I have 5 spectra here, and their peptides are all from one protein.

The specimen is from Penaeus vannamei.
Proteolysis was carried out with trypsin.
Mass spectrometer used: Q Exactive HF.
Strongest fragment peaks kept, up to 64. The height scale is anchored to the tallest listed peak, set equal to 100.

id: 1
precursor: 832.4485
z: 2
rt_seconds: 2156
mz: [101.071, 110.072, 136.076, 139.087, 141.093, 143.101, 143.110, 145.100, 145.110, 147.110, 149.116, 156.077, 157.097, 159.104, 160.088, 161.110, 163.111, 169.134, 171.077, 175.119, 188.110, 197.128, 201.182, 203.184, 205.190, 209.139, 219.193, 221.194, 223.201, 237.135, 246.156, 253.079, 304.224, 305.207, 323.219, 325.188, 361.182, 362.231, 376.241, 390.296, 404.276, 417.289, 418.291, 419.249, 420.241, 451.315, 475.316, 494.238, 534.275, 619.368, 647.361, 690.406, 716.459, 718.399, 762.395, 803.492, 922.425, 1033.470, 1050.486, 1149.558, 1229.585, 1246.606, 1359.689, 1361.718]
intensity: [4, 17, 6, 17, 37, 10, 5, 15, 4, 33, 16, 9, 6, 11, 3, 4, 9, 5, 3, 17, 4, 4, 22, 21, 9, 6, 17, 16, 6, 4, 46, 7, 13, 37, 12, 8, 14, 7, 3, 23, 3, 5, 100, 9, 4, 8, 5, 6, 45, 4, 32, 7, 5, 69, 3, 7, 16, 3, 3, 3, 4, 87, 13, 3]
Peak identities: 175.119 = y1 +R, 246.156 = y2 +A, 361.182 = y3 +D, 922.425 = y8, 1050.486 = y9 +Q, 1149.558 = y10 +V, 1246.606 = y11 +P, 1229.585 = y11-NH3, 325.188 = int PVQ, 101.071 = immonium Q, 136.076 = immonium Y
Candidate: (itraq8)-IPVQPVSYDDAR
Certainty: 0.99

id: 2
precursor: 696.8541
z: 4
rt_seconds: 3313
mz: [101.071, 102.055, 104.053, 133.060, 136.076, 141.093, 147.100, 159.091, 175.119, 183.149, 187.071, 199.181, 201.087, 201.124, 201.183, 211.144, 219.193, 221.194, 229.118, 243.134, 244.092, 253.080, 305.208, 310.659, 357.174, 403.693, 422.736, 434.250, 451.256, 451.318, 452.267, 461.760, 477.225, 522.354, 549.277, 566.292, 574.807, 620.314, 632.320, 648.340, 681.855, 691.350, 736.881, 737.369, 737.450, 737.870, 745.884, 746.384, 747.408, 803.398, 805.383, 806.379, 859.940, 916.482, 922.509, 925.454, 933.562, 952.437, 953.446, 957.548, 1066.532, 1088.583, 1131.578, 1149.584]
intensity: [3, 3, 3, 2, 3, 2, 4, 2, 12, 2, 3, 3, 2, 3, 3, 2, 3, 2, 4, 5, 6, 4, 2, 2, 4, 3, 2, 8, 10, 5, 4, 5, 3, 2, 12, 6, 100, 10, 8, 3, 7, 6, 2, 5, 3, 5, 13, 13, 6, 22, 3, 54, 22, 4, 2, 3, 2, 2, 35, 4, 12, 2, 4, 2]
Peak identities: 175.119 = y1 +R, 566.292 = y4 +DYL, 922.509 = y7 +SIR, 461.760 = y7++, 574.807 = y9++ +PE, 632.320 = y10++ +D, 681.855 = y11++ +V, 745.884 = y12++ +Q, 803.398 = y13++ +D, 859.940 = y14++ +I, 916.482 = y15++ +I, 434.250 = b1 +(itraq8)-E, 549.277 = b2 +D, 620.314 = b3 +A, 691.350 = b4 +A, 806.379 = b5 +D, 953.446 = b6 +F, 1066.532 = b7 +I, 1131.578 = y9-NH3, 736.881 = y12-H2O++, 737.369 = y12-NH3++, 925.454 = a6, 187.071 = int DA, 201.124 = int SI, 229.118 = int ID, 244.092 = int DQ, 357.174 = int IDQ, 101.071 = immonium Q, 102.055 = immonium E, 136.076 = immonium Y, 737.870 = y12-NH3++ isotope, 746.384 = y12++ isotope
Candidate: (itraq8)-EDAADFIIDQVDPESIRDYLR
Certainty: 0.99

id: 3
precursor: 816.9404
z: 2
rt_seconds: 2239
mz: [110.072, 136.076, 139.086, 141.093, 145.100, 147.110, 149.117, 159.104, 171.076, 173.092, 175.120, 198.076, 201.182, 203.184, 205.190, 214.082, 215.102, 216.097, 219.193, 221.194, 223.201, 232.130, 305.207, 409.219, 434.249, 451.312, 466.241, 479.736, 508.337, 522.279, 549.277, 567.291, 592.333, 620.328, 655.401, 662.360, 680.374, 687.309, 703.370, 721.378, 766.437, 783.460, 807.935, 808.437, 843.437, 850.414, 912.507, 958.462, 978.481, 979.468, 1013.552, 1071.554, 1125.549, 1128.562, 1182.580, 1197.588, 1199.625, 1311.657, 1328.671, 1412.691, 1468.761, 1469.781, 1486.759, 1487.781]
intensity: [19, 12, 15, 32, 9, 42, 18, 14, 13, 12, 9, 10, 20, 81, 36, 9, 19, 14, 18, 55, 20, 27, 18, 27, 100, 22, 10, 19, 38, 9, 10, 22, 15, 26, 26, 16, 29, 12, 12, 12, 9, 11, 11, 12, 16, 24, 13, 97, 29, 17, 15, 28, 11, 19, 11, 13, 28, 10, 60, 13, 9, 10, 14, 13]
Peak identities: 451.312 = y1 +K(itraq8), 508.337 = y2 +G, 655.401 = y3 +F, 783.460 = y4 +Q, 912.507 = y5 +E, 1013.552 = y6 +T, 1199.625 = y7 +W, 434.249 = b1 +(itraq8)-E, 620.328 = b2 +W, 721.378 = b3 +T, 850.414 = b4 +E, 978.481 = b5 +Q, 1125.549 = b6 +F, 1182.580 = b7 +G, 766.437 = y4-NH3, 703.370 = b3-H2O, 592.333 = a2, 807.935 = prec-H2O++, 808.437 = prec-NH3++
Candidate: (itraq8)-EWTEQFGK(itraq8)
Certainty: 0.99

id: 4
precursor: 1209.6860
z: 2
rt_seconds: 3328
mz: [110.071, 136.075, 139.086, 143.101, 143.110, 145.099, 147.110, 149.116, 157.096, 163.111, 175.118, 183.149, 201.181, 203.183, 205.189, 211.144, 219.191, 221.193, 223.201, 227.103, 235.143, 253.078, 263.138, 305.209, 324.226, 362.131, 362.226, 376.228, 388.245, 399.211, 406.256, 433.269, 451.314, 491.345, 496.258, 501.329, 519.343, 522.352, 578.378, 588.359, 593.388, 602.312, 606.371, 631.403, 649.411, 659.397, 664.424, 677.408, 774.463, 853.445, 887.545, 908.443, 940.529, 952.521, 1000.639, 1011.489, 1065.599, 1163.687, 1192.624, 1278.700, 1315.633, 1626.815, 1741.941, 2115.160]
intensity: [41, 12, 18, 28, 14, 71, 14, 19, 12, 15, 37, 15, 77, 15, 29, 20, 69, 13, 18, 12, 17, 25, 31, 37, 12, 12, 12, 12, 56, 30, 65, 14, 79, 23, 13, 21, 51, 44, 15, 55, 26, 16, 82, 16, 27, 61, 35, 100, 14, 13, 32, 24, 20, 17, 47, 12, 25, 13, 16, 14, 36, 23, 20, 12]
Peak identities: 451.314 = y1 +K(itraq8), 522.352 = y2 +A, 593.388 = y3 +A, 664.424 = y4 +A, 940.529 = y6 +FE, 1741.941 = y13, 406.256 = b1 +(itraq8)-T, 519.343 = b2 +L, 606.371 = b3 +S, 677.408 = b4 +A, 774.463 = b5 +P, 887.545 = b6 +L, 1000.639 = b7 +L, 1163.687 = b8 +Y, 1278.700 = b9 +D, 501.329 = b2-H2O, 588.359 = b3-H2O, 659.397 = b4-H2O, 491.345 = a2, 578.378 = a3, 649.411 = a4, 183.149 = int PL-CO, 211.144 = int PL, 324.226 = int PLL, 602.312 = int PLLYD, 136.075 = immonium Y, 305.209 = cleaved tag
Candidate: (itraq8)-TLSAPLLYDTVFEAAAK(itraq8)
Certainty: 0.99

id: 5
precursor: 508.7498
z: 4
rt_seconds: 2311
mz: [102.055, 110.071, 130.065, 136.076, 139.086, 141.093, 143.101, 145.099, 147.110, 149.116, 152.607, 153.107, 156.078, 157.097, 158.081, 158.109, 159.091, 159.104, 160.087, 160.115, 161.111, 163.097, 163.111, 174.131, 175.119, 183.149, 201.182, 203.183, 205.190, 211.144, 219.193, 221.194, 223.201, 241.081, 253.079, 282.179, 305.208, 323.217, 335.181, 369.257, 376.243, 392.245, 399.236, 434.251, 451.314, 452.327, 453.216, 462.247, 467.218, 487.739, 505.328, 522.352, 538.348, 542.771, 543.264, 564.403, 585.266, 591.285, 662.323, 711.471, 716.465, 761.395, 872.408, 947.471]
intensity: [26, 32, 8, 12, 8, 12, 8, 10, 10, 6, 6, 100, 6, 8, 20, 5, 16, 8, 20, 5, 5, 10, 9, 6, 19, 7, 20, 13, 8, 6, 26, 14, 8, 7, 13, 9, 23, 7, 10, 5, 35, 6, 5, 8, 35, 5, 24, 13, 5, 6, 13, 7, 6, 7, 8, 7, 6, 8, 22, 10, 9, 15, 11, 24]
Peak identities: 175.119 = y1 +R, 462.247 = y3 +TW, 591.285 = y4 +E, 662.323 = y5 +A, 761.395 = y6 +V, 947.471 = y7 +W, 542.771 = y8++ +H, 376.243 = b1 +(itraq8)-A, 543.264 = b7++, 102.055 = immonium E, 110.071 = immonium H, 159.091 = immonium W
Candidate: (itraq8)-AEEENAHWVAETWR
Certainty: 0.99

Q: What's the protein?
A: Aminopeptidase NAALADL1 (C7M84_003070, A0A423TP75).

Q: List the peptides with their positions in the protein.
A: EDAADFIIDQVDPESIRDYLR (36-56), AEEENAHWVAETWR (69-82), IPVQPVSYDDAR (271-282), EWTEQFGK (410-417), TLSAPLLYDTVFEAAAK (441-457).

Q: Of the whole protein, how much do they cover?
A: Of 727 residues, they cover 72 (10%).